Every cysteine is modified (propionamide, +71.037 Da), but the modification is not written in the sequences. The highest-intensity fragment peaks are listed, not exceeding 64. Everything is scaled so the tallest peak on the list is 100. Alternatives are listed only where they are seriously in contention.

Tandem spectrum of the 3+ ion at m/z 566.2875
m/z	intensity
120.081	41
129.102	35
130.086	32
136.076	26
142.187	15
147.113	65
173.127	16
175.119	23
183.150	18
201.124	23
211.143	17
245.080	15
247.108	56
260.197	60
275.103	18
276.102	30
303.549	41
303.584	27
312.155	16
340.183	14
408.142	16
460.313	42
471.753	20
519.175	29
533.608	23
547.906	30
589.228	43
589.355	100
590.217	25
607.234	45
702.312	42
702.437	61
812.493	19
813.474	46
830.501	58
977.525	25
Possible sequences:
#1 QYEDALM(ox)QLESILK	99%
Chemical formula: C74H121N17O26S; Mass error: +1.0 ppm; Intensity explained: 71%; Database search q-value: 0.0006; Source protein: Cytochrome P450 20A1 (CYP20A1, Q5E980); Neutral mass: 1695.841 Da; Order taken from the database: Q1-A5, S11-I12
Fragment matches: 589.355 (y5+), 147.113 (y1+), 702.437 (y6+), 260.197 (y2+), 830.501 (y7+), 813.474 (y7-NH3+), 607.234 (b5+), 589.228 (b5-H2O+), 460.313 (y4+), 702.312 (b6-H2O+), 129.102 (y1-H2O+), 130.086 (y1-NH3+), 276.102 (int M(ox)Q), 519.175 (b4-NH3+), 136.076 (Y immonium), 977.525 (y8+), 590.217 (b5-NH3+), 201.124 (int SI), 812.493 (y7-H2O+), 275.103 (b2-NH3+), 173.127 (int SI-CO), 408.142 (int YED)

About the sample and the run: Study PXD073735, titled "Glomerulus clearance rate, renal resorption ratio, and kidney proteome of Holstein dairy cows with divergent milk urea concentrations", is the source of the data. Derived from Bos taurus. Recorded for this sample: strain: German Holstein; material: kidney cortex and medulla; medium: total mixed ration, 15% crude protein. Proteins were subjected to digestion with trypsin. Spectra were acquired on Q Exactive HF.